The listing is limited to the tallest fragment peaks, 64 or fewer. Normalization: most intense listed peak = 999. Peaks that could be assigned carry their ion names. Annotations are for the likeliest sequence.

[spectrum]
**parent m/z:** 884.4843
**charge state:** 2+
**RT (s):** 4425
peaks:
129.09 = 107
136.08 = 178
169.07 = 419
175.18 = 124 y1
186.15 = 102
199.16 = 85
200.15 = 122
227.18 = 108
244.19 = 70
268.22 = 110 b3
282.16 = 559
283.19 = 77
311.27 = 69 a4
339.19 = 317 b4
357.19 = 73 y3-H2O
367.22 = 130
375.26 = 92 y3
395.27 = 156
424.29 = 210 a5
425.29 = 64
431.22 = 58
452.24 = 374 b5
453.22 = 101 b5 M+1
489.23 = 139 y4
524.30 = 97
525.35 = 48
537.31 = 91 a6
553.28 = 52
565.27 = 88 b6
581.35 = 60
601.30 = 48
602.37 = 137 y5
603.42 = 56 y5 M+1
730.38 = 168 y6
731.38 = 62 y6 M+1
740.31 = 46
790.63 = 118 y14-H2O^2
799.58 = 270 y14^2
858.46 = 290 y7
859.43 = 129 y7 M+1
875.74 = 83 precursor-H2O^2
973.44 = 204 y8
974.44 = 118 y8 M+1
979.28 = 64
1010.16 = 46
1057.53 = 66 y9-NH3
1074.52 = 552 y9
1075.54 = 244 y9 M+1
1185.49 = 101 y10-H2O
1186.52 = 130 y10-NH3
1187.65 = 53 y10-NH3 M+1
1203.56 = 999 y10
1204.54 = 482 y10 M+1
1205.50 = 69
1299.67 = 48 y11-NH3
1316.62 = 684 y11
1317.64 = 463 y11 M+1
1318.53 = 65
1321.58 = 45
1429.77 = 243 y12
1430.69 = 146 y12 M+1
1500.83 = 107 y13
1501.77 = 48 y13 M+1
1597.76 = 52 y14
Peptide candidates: {"GLPALIETDQQLNSIR": "99%"}
Modified residues: none; Error: +0.8 ppm; Cleavages seen: 13 of 15; Precursor neutral mass: 1766.954 Da

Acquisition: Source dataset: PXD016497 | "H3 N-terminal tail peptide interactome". This one is from Xenopus laevis. The sample: material: egg extract; extract: biotinylated H3.3 N-terminal tail peptide pull-down, streptavidin beads. Digestion protease: trypsin. Recorded with HCD fragmentation (instrument: Orbitrap Fusion). MS2 resolution: low (0.5 m/z tolerance).